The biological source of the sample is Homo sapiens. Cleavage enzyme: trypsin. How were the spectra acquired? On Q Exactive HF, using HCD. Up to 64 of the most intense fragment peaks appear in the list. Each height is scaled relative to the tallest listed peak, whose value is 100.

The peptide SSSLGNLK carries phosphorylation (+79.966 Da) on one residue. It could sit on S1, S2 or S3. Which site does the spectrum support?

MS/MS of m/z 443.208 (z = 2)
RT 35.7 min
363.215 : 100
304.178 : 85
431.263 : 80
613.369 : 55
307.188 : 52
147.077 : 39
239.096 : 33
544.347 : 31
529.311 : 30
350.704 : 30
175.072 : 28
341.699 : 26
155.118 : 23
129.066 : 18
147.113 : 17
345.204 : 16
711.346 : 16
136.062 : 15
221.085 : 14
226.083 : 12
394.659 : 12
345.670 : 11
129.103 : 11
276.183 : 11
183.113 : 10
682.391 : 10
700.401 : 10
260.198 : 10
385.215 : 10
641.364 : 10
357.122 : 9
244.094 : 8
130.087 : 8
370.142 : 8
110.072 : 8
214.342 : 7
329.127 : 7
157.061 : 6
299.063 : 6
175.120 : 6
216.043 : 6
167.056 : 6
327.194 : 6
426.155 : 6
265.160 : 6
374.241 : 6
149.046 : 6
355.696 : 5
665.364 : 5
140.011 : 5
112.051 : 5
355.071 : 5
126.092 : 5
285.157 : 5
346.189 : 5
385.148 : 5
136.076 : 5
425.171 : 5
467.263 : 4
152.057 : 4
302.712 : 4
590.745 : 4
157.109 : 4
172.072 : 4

The peptide is SSS(+79.97)LGNLK, with the modification on S3. The assignment to S3 agrees with b2 at 175.072 and y6 at 711.346, while the assignment to S2 does not. When tested against b2 at 175.072 and y6 at 711.346, the placement at S3 holds and the placement at S1 does not.

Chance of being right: 99%
Marked peaks: y1 147.113, y2 260.198, y3 374.241, y4 431.263, y5 544.347, y6 711.346, b2 175.072, y1-H2O 129.103, y1-NH3 130.087, y6-H3PO4 613.369, y6-H3PO4++ 307.188, y7-H3PO4 700.401, y7-H3PO4++ 350.704, b2-H2O 157.061, b3-H3PO4 244.094, a2 147.077, int LGN 285.157